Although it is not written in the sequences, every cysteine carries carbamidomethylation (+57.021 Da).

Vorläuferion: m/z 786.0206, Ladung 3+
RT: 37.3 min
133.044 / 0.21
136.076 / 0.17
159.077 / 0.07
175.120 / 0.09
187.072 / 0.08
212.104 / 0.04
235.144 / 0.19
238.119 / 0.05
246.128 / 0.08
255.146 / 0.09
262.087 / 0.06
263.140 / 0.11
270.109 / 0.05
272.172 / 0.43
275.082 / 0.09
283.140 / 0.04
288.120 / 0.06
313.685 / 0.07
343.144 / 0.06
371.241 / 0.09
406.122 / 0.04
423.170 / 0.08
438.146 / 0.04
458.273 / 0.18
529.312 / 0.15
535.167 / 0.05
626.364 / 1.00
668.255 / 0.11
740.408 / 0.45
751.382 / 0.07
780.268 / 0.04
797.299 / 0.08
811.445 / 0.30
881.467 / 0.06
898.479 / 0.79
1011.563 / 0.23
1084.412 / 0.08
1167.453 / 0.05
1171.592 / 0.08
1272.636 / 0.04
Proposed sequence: VYCNMETGETCISANPASVPR
Certainty: 99%
PTMs: only the fixed ones
Theoretical neutral mass: 2355.0294 Da
Bond coverage: 16 of 20
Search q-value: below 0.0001
Protein's organism: Mus musculus
Residues the ladder does not order: V1-Y2, N4-M5, T7-E9
Assigned peaks:
mz,ion
626.364,y6
898.479,y9
740.408,y7
272.172,y2
811.445,y8
1011.563,y10
133.044,immonium C(cam)
235.144,a2
458.273,y4
136.076,immonium Y
529.312,y5
668.255,b5
263.140,b2
255.146,y2-NH3
175.120,y1
371.241,y3
275.082,CN internal
797.299,b6
1084.412,b9
423.170,b3
1171.592,y11
187.072,GE internal
313.685,y6^2+
159.077,TG internal
288.120,ETG internal
262.087,TC internal
535.167,CNME internal
270.109,ETG-H2O internal
1167.453,b10-H2O
283.140,ANP internal
780.268,b6-NH3
406.122,CNM internal
1272.636,y12
438.146,YCN internal
212.104,NP internal

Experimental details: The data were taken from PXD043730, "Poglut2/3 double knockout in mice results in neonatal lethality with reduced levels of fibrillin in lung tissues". Organism of origin: Mus musculus. The digest was prepared with trypsin. Instrument = Q Exactive; fragmentation = HCD.